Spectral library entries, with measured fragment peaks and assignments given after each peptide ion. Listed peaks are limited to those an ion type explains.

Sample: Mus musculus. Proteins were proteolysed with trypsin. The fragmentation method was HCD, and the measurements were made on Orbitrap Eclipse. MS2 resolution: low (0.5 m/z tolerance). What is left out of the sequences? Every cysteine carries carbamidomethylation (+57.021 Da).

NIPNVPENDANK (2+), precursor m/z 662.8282
200.15 [0.54] a2
228.18 [0.07] b2
331.95 [0.08] y3
447.22 [0.07] y4
538.12 [0.06] b5
549.33 [0.63] y10^2+
561.01 [0.07] y5
605.90 [0.05] y11^2+
653.83 [0.23] prec-18^2+
787.44 [1.00] y7
886.24 [0.14] y8
976.39 [0.07] b9-17
1000.51 [0.14] y9
Probability: 99%

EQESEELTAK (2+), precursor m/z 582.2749
218.19 [0.35] y2
240.15 [1.00] b2-18
258.18 [0.23] b2
319.19 [0.38] y3
369.08 [0.09] b3-18
370.09 [0.11] b3-17
432.36 [0.22] y4
456.11 [0.11] b4-18
457.14 [0.12] b4-17
543.39 [0.07] y5-18
544.28 [0.11] y5-17
561.28 [0.34] y5
690.33 [0.23] y6
760.41 [0.21] y7-17
777.40 [0.36] y7
889.39 [0.40] y8-17
906.39 [0.31] y8
1000.31 [0.07] b9-17
Probability: 99%

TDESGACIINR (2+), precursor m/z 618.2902
189.07 [0.18] a2
199.10 [0.24] b2-18
217.11 [0.62] b2
272.16 [0.14] y2-17
289.22 [0.21] y2
402.31 [0.36] y3
515.27 [0.22] y4
803.47 [1.00] y7
890.46 [0.70] y8
947.57 [0.15] b9
1001.53 [0.19] y9-18
1019.62 [0.48] y9
1033.49 [0.27] a10
Probability: 99%

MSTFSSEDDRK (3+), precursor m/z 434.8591
191.09 [0.15] a2
219.06 [0.09] b2
303.18 [0.21] y2
375.17 [0.16] y6^2+
418.72 [0.28] y7^2+
429.03 [0.15] prec-18^3+
492.32 [0.50] y8^2+
533.32 [0.18] y4
542.99 [0.30] y9^2+
554.31 [0.21] b5
662.42 [0.16] y5
749.46 [0.54] y6
836.39 [1.00] y7
837.58 [0.29] y7 M+1
983.46 [0.31] y8
984.48 [0.09] y8 M+1
Probability: 99%